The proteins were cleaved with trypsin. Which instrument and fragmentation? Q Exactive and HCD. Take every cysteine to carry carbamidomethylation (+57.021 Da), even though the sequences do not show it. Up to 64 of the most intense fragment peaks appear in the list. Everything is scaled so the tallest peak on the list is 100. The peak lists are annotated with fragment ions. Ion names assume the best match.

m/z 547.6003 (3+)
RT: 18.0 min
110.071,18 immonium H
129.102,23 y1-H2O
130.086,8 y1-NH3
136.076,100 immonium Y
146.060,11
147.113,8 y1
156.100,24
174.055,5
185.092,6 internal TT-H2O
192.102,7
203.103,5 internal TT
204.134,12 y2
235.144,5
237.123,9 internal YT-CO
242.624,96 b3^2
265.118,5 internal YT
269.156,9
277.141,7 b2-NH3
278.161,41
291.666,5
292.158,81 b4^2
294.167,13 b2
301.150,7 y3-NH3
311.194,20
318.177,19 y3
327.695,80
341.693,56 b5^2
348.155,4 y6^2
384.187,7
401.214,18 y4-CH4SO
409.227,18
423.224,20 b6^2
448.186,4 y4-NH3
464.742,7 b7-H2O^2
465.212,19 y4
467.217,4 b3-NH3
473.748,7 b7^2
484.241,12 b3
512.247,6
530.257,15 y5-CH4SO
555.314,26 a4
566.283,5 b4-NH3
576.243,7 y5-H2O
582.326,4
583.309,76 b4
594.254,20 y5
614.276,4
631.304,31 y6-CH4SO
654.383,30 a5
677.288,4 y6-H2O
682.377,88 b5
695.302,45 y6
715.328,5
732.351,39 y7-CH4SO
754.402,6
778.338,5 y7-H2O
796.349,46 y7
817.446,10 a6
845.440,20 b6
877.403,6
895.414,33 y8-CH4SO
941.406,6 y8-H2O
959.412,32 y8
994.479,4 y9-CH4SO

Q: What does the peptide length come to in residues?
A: Number of residues: 13.

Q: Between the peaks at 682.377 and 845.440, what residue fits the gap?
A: It works out to 163.063, which fits tyrosine (Y) (residue mass 163.063).

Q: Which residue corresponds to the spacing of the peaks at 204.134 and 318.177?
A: The residue matching the gap of 114.043 is asparagine (N), residue mass 114.043.

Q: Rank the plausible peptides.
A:
* HRW(kyn)VVYTTEM(ox)NGK (0.90)

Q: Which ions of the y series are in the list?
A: y1, y2, y3, y4, y5, y6, y7 and y8.